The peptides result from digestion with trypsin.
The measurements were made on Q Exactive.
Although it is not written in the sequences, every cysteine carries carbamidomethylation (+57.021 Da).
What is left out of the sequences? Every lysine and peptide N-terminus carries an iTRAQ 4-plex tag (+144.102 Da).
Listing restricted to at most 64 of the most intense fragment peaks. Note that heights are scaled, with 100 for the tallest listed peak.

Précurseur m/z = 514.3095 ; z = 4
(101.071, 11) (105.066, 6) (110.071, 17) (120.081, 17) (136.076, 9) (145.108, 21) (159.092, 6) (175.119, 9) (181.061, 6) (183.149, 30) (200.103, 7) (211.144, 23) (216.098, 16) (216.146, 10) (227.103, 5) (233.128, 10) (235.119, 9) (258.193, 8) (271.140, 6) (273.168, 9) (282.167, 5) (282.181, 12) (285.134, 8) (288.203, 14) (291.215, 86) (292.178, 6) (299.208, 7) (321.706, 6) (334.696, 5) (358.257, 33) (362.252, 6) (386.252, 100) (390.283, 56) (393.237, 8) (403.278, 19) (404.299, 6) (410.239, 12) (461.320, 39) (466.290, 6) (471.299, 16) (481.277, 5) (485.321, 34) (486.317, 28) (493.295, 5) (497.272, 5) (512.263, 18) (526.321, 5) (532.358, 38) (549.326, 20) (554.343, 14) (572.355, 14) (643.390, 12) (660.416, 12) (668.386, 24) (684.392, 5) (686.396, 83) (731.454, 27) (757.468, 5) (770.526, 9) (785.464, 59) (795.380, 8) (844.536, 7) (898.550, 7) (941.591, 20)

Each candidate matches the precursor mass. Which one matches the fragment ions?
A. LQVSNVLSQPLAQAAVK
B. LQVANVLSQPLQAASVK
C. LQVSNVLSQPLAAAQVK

(A)
Matching b and y ions: 16 for A, 7 for B and 14 for C.

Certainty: firm
Peak identities:
y1: 291.215
y2: 390.283
y3: 461.320
y4: 532.358
y5: 660.416
y6: 731.454
y7: 844.536
y8: 941.591
y8²⁺: 471.299
b1: 258.193
b2: 386.252
b3: 485.321
b4: 572.355
b5: 686.396
b6: 785.464
b7: 898.550
y5-NH3: 643.390
b4-H2O: 554.343
b5-H2O: 668.386
a2: 358.257
a6: 757.468
int PL-CO: 183.149
int AQ: 200.103
int PL: 211.144
int SQ: 216.098
int AQA: 271.140
int PLA: 282.181
int QPLA: 410.239
int PLAQA: 481.277
Q immonium: 101.071
tag ion: 145.108